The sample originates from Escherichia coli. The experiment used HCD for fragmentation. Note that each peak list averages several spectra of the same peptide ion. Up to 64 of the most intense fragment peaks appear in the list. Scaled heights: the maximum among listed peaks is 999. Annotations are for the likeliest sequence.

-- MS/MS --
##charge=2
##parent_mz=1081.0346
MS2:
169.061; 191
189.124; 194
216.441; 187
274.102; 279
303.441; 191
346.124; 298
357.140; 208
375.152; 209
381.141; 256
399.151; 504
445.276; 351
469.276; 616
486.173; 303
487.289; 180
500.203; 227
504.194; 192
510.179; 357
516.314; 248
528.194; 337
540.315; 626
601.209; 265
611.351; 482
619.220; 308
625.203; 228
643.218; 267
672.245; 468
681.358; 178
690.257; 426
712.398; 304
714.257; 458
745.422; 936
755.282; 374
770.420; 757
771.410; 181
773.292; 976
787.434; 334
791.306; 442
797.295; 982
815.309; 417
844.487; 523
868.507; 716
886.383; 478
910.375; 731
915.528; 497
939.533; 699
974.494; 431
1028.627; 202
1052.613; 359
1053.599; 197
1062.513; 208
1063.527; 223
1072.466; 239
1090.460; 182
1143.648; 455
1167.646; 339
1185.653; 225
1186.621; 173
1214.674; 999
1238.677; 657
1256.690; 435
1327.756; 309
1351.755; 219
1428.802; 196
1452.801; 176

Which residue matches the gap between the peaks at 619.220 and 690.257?
The step is 71.037; alanine (A) has residue mass 71.037 and matches it.

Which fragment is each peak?
y4 445.28; y5 516.31; y8 745.42; y9 844.49; y10 915.53; y12 1143.65; y13 1214.67; y14 1327.76; b3 274.10; b4 375.15; b5 504.19; b6 619.22; b7 690.26; b4-H2O 357.14; b6-H2O 601.21; b7-H2O 672.25; internal TED 346.12

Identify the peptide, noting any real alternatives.
SGETEDAT[Carbamyl]IADLAVGTAAGQIK (confidence 99%)

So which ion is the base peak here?
Identity of m/z 1214.674: y13 - the last 13 residues (ADLAVGTAAGQIK), charge 1+.

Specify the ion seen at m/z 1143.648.
The ion observed at m/z 1143.648 is y12. It represents the last 12 residues (DLAVGTAAGQIK), charge 1+.

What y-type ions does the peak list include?
y4, y5, y8, y9, y10, y12, y13 and y14.

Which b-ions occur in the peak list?
b3, b4, b5, b6 and b7.